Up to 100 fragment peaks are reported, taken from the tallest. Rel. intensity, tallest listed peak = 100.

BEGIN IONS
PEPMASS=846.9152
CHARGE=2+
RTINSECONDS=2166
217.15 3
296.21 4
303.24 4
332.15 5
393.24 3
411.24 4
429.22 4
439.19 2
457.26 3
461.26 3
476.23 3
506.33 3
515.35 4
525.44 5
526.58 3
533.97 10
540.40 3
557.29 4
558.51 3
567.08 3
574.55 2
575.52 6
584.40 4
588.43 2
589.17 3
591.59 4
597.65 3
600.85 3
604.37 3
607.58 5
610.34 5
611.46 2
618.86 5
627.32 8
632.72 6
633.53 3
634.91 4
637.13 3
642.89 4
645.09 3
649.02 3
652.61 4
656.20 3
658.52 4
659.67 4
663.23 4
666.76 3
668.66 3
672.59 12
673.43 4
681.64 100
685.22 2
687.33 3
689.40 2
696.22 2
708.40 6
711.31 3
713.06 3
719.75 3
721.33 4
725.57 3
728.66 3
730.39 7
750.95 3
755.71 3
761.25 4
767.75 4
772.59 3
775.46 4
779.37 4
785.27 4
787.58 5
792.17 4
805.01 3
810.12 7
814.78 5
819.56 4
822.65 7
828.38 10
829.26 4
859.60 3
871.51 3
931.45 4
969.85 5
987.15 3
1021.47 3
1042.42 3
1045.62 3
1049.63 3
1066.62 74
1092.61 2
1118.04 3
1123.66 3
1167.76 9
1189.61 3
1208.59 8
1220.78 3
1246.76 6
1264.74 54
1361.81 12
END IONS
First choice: TDDPPTPFNTTAFIR
Match probability: 99%
Modifications: none; Formula: C76H113N19O25; Monoisotopic mass: 1691.8155 Da; Mass error: +0.2 ppm; Share of listed intensity explained: 52%; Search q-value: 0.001; Measured neutral mass: 1691.816 Da; Stretches of unproven order: T1-D2, P7-F8, A12-R15
Fragment ions: 681.64 (y12^2), 1066.62 (y9), 1264.74 (y11), 1361.81 (y12), 672.59 (y12-H2O^2), 533.97 (y9^2), 1167.76 (y10), 627.32 (b6), 822.65 (y7), 708.40 (y6), 1246.76 (y11-H2O), 332.15 (b3), 429.22 (b4), 411.24 (b4-H2O), 1049.63 (y9-NH3), 506.33 (y4), 871.51 (b8), 217.15 (b2)

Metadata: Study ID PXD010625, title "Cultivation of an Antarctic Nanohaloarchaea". Peptides were produced with trypsin as the protease. Run on Orbitrap Fusion Lumos. MS2 resolution: low (0.5 m/z tolerance).